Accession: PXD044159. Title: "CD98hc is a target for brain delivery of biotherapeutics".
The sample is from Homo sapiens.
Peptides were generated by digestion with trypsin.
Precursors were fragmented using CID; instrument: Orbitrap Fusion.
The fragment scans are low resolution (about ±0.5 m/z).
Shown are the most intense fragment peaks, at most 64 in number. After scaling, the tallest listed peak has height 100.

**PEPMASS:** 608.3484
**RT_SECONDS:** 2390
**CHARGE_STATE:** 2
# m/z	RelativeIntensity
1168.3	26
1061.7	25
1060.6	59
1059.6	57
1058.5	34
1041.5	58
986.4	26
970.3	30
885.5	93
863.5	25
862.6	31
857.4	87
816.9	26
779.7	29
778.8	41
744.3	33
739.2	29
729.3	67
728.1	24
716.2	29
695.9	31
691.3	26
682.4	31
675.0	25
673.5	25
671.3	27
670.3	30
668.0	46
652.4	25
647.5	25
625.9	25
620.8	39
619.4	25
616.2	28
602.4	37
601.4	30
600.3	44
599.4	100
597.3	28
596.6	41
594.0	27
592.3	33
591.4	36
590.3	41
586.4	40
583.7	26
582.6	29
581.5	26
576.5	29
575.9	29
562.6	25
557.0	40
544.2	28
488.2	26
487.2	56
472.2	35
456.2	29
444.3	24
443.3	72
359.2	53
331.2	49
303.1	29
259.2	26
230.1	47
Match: [+229.1629]-ELQEALGAR (prob. 80%) / [+229.1629]-ELQEQLAR (prob. 10%)
The fragments do not clearly separate these candidates.
Observed mass: 1214.682 Da
Fragment annotation (top candidate):
- y3+, 303.1
- y5+, 487.2
- y6+, 616.2
- y7+, 744.3
- y8+, 857.4
- b1+, 359.2
- b2+, 472.2
- b4+, 729.3
- b8+, 1041.5
- a1+, 331.2
- p-H2O++, 599.4